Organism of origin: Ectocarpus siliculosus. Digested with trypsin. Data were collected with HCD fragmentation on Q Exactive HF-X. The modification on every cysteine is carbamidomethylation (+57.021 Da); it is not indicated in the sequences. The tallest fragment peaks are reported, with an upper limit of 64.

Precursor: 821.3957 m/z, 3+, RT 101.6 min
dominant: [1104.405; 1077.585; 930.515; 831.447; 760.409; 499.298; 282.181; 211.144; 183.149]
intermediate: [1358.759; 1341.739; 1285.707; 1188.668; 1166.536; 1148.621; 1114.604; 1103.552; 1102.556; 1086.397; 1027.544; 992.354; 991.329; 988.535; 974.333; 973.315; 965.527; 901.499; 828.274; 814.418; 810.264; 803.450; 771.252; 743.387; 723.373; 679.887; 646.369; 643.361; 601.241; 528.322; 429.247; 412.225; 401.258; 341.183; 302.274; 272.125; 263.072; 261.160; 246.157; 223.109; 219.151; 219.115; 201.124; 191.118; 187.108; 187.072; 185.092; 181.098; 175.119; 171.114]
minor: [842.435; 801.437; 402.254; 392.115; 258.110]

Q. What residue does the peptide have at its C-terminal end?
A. R (arginine).

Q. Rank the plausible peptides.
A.
1. SYM(ox)DEEGYIPIAFVANFPGVAR 99%

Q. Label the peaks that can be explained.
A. 175.119: y1, 246.157: y2, 499.298: y5, 646.369: y6, 760.409: y7, 831.447: y8, 930.515: y9, 1077.585: y10, 1148.621: y11, 1358.759: y13, 679.887: y13^2+, 771.252: b6, 828.274: b7, 991.329: b8, 743.387: y7-NH3, 814.418: y8-NH3, 1341.739: y13-NH3, 810.264: b7-H2O, 973.315: b8-H2O, 1086.397: b9-H2O, 223.109: a2, 171.114: VA internal, 183.149: IP-CO internal, 187.072: EG internal, 191.118: AF-CO internal, 211.144: IP internal, 219.115: AF internal, 263.072: M(ox)D internal, 282.181: PIA internal, 392.115: M(ox)DE internal, 429.247: PIAF internal, 528.322: PIAFV internal